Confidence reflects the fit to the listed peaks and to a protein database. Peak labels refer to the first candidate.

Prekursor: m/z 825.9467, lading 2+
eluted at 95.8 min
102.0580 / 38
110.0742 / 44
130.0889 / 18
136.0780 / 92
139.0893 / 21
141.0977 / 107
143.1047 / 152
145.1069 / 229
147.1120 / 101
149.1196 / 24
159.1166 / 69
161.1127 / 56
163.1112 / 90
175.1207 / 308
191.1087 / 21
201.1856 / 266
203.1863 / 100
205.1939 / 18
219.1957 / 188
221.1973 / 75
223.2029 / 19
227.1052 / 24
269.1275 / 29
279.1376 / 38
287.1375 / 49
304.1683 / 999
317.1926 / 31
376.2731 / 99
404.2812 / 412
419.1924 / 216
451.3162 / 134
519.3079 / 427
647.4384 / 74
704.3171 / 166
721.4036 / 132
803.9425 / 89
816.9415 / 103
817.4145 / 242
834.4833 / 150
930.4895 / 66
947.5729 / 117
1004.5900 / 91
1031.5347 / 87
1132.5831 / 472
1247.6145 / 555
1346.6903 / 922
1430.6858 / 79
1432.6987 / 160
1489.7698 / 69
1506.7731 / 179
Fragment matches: y1 175.1207 | y2-NH3 287.1375 | b1 404.2812 | y3 419.1924 | b2 519.3079 | y6 704.3171 | b4 721.4036 | prec-H2O++ 816.9415 | y7 817.4145 | b5 834.4833 | y8 930.4895 | b6 947.5729 | b7 1004.5900 | y9 1031.5347 | y10 1132.5831 | y11 1247.6145
Assignment: (itraq8)-VDTTILGLDDER [firm, 99%]
Calculated mass: 1649.8779 Da; Precursor mass error: +0.6 ppm; Bonds covered: 9 of 11; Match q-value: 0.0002; Measured neutral mass: 1649.879 Da; Residues the ladder does not order: L8-D9, D10-E11

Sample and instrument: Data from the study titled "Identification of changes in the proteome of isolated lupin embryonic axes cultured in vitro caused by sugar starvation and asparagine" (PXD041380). The study covers Lupinus albus and Lupinus mutabilis. The sample: material: embryonic axes; time: 96 h in vitro culture; medium: Heller medium. Digested with trypsin. MS instrument: Q Exactive.